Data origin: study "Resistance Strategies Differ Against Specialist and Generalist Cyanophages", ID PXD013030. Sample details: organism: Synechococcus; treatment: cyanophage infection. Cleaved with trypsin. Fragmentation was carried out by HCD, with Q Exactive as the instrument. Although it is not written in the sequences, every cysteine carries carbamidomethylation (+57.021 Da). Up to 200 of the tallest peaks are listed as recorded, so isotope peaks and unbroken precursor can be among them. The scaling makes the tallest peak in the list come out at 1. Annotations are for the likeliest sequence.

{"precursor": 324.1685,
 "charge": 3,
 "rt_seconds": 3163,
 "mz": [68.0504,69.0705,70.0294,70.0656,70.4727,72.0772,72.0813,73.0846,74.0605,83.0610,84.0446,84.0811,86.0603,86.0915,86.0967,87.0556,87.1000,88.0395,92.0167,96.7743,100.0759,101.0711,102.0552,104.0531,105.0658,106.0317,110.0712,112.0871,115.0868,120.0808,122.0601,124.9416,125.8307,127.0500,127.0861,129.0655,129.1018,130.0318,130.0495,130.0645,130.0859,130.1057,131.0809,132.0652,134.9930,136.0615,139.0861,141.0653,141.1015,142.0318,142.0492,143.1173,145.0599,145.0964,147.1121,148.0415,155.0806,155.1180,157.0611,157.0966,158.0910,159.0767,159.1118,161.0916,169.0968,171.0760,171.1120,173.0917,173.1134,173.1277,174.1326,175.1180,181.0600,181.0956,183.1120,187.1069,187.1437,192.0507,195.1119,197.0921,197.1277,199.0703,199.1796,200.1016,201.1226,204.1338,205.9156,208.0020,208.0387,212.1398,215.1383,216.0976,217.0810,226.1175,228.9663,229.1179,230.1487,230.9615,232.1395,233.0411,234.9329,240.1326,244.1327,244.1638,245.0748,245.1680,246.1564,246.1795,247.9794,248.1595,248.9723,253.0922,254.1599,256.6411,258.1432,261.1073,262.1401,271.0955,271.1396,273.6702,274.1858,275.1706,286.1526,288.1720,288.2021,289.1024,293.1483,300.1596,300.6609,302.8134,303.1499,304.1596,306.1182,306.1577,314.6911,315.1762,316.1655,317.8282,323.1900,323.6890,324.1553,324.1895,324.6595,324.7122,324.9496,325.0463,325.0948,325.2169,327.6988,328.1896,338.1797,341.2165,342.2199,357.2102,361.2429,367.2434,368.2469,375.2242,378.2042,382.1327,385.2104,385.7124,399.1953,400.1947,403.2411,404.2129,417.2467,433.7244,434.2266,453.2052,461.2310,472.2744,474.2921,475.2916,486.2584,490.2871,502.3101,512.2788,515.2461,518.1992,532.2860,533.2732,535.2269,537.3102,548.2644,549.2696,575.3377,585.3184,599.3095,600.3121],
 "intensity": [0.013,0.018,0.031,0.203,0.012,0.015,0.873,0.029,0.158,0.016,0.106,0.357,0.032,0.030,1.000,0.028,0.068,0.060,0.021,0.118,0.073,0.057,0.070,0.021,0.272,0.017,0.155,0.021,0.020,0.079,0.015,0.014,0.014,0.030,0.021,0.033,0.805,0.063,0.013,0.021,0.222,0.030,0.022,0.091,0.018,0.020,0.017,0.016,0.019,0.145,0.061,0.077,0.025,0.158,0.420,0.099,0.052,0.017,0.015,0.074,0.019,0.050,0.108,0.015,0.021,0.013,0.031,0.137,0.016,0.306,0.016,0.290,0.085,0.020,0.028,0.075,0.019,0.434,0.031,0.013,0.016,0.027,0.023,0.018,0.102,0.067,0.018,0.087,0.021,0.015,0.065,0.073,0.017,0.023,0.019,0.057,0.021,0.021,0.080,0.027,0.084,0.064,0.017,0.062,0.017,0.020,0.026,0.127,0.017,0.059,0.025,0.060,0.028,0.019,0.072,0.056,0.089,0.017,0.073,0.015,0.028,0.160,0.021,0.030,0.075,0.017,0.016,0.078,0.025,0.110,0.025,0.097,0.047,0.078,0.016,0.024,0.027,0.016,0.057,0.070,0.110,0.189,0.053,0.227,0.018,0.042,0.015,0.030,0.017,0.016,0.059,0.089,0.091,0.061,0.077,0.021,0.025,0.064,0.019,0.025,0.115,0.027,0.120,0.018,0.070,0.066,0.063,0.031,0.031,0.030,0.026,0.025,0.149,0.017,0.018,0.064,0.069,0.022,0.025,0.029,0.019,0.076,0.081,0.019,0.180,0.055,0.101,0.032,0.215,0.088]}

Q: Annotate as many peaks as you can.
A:
72.0813  imm. V
73.0846  imm. V+i
74.0605  y1^2
84.0446  imm. Q-NH3
84.0811  imm. K-NH3
86.0967  imm. L/I
87.1000  imm. L/I+i
88.0395  imm. D
101.0711  imm. Q
110.0712  imm. H
129.1018  y1-H2O
130.0859  y1-NH3
147.1121  y1
199.0703  b2-NH3
200.1016  y3^2
216.0976  b2
244.1327  y2-H2O
256.6411  y4^2
262.1401  y2
300.1596  y5^2
300.6609  y5^2+i
338.1797  SIH internal
357.2102  GVSI internal
378.2042  y7^2
399.1953  y3
400.1947  y3+i
433.7244  y8-NH3^2
434.2266  y8-NH3^2+i
453.2052  SIHD internal
512.2788  y4
599.3095  y5
600.3121  y5+i

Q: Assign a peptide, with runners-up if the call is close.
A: SQGVSIHDK
How sure: probable
Lower-ranked matches: none found

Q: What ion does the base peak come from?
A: That's imm. L/I at m/z 86.0967, in other words the immonium ion of leucine or isoleucine.

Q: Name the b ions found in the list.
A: b2.

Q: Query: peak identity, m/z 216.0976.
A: m/z 216.0976 is b2: the first 2 residues (SQ), charge 1+.